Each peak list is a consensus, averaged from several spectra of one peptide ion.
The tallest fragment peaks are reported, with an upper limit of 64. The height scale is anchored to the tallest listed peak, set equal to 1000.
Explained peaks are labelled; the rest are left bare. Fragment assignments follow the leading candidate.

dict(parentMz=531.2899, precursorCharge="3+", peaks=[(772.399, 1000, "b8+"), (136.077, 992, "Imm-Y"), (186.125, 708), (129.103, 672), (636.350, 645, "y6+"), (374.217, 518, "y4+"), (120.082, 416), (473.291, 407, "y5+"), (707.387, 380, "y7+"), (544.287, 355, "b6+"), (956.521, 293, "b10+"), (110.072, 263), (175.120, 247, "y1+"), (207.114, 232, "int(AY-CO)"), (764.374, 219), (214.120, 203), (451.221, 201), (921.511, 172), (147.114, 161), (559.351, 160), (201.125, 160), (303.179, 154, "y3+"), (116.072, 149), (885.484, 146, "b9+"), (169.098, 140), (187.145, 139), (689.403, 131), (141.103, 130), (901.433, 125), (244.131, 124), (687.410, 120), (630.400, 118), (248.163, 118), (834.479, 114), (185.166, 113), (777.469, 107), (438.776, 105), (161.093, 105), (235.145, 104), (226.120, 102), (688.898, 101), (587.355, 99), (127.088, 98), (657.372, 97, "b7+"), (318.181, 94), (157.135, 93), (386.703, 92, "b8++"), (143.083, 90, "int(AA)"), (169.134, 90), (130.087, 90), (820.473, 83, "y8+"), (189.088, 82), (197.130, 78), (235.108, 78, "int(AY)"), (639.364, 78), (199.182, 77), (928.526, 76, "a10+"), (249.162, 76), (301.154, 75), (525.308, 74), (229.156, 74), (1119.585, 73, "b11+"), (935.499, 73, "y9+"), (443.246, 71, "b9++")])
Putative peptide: RTGSAALDLAYVAAGR, 0.99
Mods: none; Explained intensity: 48%; Bonds covered: 9 of 15; Source protein: Nus factor SuhB (suhB, P0ADG4); Residues: 184-199

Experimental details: In terms of species, the sample is from Escherichia coli. Fragmentation used: HCD.